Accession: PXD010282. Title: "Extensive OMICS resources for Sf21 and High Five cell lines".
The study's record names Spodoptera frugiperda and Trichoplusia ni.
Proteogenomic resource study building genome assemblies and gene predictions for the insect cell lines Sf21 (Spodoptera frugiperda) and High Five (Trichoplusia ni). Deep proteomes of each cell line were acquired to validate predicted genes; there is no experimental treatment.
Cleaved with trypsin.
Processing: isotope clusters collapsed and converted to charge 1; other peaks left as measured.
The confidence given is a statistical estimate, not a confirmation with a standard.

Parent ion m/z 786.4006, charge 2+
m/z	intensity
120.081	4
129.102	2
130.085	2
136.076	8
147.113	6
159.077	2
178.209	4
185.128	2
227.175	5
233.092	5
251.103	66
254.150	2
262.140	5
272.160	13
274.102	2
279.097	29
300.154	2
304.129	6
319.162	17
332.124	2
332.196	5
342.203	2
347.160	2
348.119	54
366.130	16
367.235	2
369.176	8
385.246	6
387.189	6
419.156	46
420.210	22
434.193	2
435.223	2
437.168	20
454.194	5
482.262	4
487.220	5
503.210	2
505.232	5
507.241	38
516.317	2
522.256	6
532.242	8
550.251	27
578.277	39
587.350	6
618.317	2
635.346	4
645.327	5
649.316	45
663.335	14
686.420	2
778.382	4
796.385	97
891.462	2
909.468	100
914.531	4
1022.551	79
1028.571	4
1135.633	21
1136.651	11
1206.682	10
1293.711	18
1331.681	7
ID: DYSALLLFAASTGDK (0.99)
Monoisotopic mass: 1570.7879 Da | Precursor error: -0.8 ppm | Share of listed intensity explained: 89% | Cleavages seen: 13 of 14 | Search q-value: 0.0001 | Precursor neutral mass: 1570.787 Da
Annotated peaks: 909.468 [y9] | 796.385 [y8] | 1022.551 [y10] | 251.103 [a2] | 348.119 [b3-H2O] | 419.156 [b4-H2O] | 649.316 [y7] | 578.277 [y6] | 507.241 [y5] | 279.097 [b2] | 550.251 [b5] | 420.210 [y4] | 1135.633 [y11] | 437.168 [b4] | 1293.711 [y13] | 319.162 [y3] | 366.130 [b3] | 663.335 [b6] | 272.160 [internal-SAL] | 1206.682 [y12] | 136.076 [imm(Y)] | 532.242 [b5-H2O] | 522.256 [a5] | 385.246 [internal-SALL] | 147.113 [y1] | 227.175 [internal-LL] | 645.327 [b6-H2O] | 332.196 [internal-LFA] | 262.140 [y2] | 120.081 [imm(F)] | 254.150 [internal-SAL-H2O] | 891.462 [y9-H2O] | 435.223 [internal-YSAL] | 159.077 [internal-SA] | 274.102 [internal-TGD] | 185.128 [internal-AL] | 130.085 [y1-NH3] | 129.102 [y1-H2O]